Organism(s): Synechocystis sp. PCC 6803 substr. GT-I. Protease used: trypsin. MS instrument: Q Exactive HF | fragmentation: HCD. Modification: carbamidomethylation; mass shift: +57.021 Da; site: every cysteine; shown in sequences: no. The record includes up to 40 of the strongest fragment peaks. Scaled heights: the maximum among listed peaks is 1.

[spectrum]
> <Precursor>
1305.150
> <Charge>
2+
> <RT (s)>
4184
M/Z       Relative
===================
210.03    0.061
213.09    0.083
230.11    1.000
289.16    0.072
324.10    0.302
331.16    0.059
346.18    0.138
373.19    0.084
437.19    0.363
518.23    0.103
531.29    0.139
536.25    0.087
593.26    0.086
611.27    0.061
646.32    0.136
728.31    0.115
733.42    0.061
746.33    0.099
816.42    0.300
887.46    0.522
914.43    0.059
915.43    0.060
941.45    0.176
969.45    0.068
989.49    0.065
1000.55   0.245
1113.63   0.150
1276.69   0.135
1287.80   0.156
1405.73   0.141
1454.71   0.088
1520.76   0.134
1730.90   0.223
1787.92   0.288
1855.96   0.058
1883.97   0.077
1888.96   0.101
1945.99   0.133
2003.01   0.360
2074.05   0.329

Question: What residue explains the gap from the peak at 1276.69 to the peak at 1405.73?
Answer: The gap is 129.04, which matches glutamate (E), residue mass 129.04.

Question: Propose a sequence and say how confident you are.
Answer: {"YCLVAGGTGPLDEYLIAGIDEINR": "near certain"}

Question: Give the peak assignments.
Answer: y8 887.46; b3 437.19; y19 2003.01; y20 2074.05; b2 324.10; y7 816.42; y16 1787.92; y9 1000.55; y15 1730.90; y10 1113.63; y12 1405.73; y4 531.29; y5 646.32; y11 1276.69; y13 1520.76; y18 1945.99; y17 1888.96; b4 536.25; CLV internal 373.19; y2 289.16

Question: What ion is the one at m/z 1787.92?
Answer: The ion y16 accounts for m/z 1787.92: the last 16 residues (GPLDEYLIAGIDEINR), charge 1+.

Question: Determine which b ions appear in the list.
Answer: b2, b3 and b4.

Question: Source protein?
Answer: C-phycocyanin alpha subunit (cpcA, Q54715), residues 97 to 120.

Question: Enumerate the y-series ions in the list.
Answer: y2, y4, y5, y7, y8, y9, y10, y11, y12, y13, y15, y16, y17, y18, y19 and y20.